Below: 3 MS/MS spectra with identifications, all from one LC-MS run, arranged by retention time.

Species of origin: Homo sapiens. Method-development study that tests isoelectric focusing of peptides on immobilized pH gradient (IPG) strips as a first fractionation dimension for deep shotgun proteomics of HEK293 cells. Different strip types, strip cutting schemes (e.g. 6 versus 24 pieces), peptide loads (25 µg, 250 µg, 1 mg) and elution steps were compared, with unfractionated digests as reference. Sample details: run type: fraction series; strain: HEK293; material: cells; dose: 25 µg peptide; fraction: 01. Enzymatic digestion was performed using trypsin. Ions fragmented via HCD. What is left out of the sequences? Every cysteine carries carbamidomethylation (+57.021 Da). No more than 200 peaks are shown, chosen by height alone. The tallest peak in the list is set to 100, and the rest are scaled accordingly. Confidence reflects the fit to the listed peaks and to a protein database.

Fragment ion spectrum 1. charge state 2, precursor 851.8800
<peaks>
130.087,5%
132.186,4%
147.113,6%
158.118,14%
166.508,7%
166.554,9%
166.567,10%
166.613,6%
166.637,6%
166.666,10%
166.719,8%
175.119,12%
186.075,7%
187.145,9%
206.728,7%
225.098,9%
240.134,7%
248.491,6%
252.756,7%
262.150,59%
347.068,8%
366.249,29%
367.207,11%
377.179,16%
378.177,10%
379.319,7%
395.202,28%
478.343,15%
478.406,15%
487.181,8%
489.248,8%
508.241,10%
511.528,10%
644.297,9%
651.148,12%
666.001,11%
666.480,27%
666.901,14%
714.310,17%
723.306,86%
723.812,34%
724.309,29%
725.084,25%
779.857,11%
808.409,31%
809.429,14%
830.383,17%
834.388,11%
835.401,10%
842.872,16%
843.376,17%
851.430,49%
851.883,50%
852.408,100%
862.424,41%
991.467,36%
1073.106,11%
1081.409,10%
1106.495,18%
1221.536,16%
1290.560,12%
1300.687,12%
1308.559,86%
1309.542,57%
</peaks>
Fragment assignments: y1 +R (175.119), y2 +S (262.150), y3 +D (377.179), y8 (862.424), y9 +E (991.467), y10 +D (1106.495), y11 +D (1221.536), y12 +S (1308.559), y13(2+) +H (723.306), y14(2+) +L (779.857), b3 +(carb)-TLH (395.202), y12-18 (1290.560), y13-18(2+) (714.310), b2-18 (240.134), a3 (367.207), parent-18(2+) (842.872), parent(2+) (851.883), int(HS) (225.098), y13(2+) 13C (723.812), y13(2+) 13C2 (724.309), parent-18(2+) 13C (843.376)
Possible peptides: {"(carb)-TLHSDDEGTVLDDSR": "almost certain, 99%"}

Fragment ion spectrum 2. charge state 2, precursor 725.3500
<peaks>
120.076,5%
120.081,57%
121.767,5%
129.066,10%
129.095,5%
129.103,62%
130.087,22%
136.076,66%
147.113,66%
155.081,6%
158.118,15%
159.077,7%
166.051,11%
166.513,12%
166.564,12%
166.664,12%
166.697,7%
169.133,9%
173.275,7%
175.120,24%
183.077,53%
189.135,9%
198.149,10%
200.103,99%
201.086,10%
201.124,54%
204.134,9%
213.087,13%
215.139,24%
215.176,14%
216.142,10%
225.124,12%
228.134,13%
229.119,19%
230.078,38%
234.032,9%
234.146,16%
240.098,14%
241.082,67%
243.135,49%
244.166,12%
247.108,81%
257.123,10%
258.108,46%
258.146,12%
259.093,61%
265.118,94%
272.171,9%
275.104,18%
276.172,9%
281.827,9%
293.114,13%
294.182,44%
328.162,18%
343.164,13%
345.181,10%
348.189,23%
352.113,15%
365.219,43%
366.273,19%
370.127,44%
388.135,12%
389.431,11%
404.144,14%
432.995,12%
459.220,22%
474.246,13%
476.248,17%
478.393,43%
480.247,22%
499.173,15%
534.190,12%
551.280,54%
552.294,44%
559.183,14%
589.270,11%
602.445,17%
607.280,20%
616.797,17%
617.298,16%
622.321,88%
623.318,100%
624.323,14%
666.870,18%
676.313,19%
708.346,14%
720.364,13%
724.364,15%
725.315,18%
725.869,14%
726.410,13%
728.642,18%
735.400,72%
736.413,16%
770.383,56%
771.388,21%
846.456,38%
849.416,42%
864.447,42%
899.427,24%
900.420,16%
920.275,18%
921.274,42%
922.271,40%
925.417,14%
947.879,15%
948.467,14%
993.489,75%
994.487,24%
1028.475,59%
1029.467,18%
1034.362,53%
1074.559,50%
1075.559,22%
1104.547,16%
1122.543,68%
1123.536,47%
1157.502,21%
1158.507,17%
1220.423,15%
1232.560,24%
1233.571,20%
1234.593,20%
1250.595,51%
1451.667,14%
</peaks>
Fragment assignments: y1 +K (147.113), y2 +F (294.182), y3 +A (365.219), y4 +D (480.247), y5 +A (551.280), y6 +A (622.321), y7 +L (735.400), y8 +E (864.447), y9 +Q(deam) (993.489), y10 +E (1122.543), y11 +Q (1250.595), b2 +AQ (200.103), b3 +Q (328.162), y1-18 (129.103), y1-17 (130.087), y2-18 (276.172), y3-17 (348.189), y11-18(2+) (616.797), b2-17 (183.077), int(AAD) (258.108), int(EQ(deam)E-18) (370.127), int(EQ(deam)E) (388.135), F immonium (120.081), y11-18(2+) 13C (617.298), y9 13C (994.487)
Possible peptides: {"AQQEQ(deam)ELAADAFK": "almost certain, 99%"}

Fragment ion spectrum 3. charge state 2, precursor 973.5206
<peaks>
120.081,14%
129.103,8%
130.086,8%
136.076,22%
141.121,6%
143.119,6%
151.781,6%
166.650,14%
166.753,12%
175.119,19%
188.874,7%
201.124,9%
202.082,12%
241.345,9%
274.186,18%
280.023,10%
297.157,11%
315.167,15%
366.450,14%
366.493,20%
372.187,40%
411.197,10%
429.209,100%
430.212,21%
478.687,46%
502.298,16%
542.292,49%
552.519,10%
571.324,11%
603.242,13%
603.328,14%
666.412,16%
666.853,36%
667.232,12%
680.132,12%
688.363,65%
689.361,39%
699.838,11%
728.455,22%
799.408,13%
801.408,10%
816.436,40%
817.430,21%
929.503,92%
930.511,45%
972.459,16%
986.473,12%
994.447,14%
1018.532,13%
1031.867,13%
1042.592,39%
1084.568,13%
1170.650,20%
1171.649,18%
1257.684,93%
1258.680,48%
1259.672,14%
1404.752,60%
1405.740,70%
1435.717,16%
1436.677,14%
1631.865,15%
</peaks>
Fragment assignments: y1 +R (175.119), y2 +V (274.186), y4 +DI (502.298), y6 +GE (688.363), y8 +LQ (929.503), y9 +I (1042.592), y10 +Q (1170.650), y11 +S (1257.684), y12 +F (1404.752), y15 +GGL (1631.865), b2 +(carb)-GT (202.082), b3 +L (315.167), b4 +G (372.187), b5 +G (429.209), b6 +L (542.292), b3-18 (297.157), b5-18 (411.197), F immonium (120.081), b5 13C (430.212), y6 13C (689.361), y8 13C (930.511), y10 13C (1171.649), y11 13C (1258.680)
Possible peptides: {"(carb)-GTLGGLFSQILQGEDIVR": "almost certain, 99%"}